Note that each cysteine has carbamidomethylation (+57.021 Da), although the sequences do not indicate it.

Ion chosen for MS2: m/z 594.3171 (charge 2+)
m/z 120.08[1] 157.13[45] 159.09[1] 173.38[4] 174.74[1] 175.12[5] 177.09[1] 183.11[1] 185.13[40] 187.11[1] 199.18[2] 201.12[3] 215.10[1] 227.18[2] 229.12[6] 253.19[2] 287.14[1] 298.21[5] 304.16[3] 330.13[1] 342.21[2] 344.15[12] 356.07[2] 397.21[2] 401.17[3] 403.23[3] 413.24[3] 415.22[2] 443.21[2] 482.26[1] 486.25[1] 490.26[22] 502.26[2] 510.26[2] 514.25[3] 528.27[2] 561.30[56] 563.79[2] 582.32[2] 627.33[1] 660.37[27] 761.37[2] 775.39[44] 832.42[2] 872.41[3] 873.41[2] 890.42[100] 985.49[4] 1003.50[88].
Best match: ALLDDVASVER
Probability: 99%
Modified residues: none | Formula: C50H86N14O19 | Calculated monoisotopic mass: 1186.6194 Da | Share of listed intensity explained: 94% | Cleavages seen: 9 of 10 | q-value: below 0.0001 | Organism: Ferrimicrobium acidiphilum | Neutral mass: 1186.620 Da | Order not shown by the fragments: A1-L2
Annotated peaks: 890.42 [y8]; 1003.50 [y9]; 561.30 [y5]; 157.13 [a2]; 775.39 [y7]; 185.13 [b2]; 660.37 [y6]; 490.26 [y4]; 344.15 [int. LDD]; 229.12 [int. LD]; 298.21 [b3]; 175.12 [y1]; 985.49 [y9-H2O]; 872.41 [y8-H2O]; 304.16 [y2]; 201.12 [int. LD-CO]; 401.17 [int. DDVA]; 403.23 [y3]; 413.24 [b4]; 342.21 [int. LLD]; 199.18 [int. LL-CO]; 510.26 [b5-H2O]; 443.21 [int. LDDV]; 528.27 [b5]; 227.18 [int. LL]; 502.26 [y9++]; 330.13 [int. DDV]; 627.33 [b6]; 187.11 [int. SV]; 215.10 [int. DV]; 287.14 [y2-NH3]

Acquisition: Source species: Ferrimicrobium acidiphilum DSM 19497. Experimental condition: strain: DSM 19497; material: cells. Digested with trypsin. The spectra come from Orbitrap Fusion, and fragmentation was by HCD.